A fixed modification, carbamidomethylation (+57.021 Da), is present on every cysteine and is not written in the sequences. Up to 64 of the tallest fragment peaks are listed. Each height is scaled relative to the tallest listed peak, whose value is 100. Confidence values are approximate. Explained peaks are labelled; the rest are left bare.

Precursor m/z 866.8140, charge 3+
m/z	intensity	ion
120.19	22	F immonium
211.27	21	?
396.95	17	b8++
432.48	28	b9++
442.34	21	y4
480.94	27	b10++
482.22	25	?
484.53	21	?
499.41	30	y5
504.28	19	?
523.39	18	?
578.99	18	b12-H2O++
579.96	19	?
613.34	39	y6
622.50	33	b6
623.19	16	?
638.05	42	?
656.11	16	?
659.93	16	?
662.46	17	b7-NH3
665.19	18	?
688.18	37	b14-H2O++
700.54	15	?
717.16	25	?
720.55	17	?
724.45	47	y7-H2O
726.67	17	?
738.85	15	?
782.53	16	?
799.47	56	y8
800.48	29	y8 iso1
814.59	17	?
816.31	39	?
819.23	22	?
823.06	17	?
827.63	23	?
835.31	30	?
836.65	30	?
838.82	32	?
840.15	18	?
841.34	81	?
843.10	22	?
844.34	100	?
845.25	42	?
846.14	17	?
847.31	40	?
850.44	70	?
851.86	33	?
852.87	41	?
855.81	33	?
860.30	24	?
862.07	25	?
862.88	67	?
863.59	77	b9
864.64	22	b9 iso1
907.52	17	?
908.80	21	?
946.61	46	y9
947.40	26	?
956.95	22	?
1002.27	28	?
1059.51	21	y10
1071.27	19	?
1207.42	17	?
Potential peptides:
#1 RPIAALGLAPLTSMFLFGENGPGLR - 90%
PTMs: none; Molecular formula: C119H192N32O31S; Error: +1.9 ppm; Cleavages seen: 10 of 24; Measured neutral mass: 2597.420 Da

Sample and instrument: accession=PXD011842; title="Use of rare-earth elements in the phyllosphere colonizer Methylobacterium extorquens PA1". Organism: Methylorubrum extorquens PA1. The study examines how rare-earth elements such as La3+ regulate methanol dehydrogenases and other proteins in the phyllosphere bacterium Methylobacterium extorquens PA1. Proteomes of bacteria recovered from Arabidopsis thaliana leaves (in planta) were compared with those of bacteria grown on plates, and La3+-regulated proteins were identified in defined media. Conditions of this sample: strain: PA1; material: bacterial cells; setting: in planta (Arabidopsis thaliana phyllosphere). Peptides were produced with trypsin as the protease. Acquisition details: instrument Orbitrap Fusion, fragmentation HCD. Fragment masses are of low resolution, good to about 0.5 m/z.